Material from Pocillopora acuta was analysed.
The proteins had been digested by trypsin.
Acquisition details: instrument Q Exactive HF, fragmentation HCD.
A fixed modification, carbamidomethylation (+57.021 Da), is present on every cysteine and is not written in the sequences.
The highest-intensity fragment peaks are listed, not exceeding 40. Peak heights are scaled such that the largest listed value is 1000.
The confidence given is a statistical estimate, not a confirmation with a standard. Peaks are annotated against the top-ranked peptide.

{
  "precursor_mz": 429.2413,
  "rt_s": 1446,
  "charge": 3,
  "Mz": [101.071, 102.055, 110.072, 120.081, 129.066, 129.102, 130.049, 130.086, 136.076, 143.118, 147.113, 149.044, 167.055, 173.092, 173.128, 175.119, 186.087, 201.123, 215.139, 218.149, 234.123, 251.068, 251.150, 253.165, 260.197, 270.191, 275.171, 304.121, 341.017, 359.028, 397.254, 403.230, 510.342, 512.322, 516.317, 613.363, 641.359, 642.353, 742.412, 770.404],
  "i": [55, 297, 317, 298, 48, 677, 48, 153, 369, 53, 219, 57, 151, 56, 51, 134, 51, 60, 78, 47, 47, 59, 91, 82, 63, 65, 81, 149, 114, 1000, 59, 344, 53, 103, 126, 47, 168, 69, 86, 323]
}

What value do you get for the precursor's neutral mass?
1284.702 Da, i.e. (m/z − 1.00728) × 3.

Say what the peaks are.
175.119: y1 +R, 403.230: y3 +VE, 516.317: y4 +L, 270.191: b2 +IR, 512.322: b4 +LE, 641.359: b5 +E, 770.404: b6 +E, 253.165: b2-NH3, 613.363: a5, 742.412: a6, 102.055: E immonium

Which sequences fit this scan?
1. IRLEEELVER	99%

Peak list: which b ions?
b2, b4, b5 and b6.

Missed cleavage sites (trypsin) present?
The number of missed sites is 1: after R2.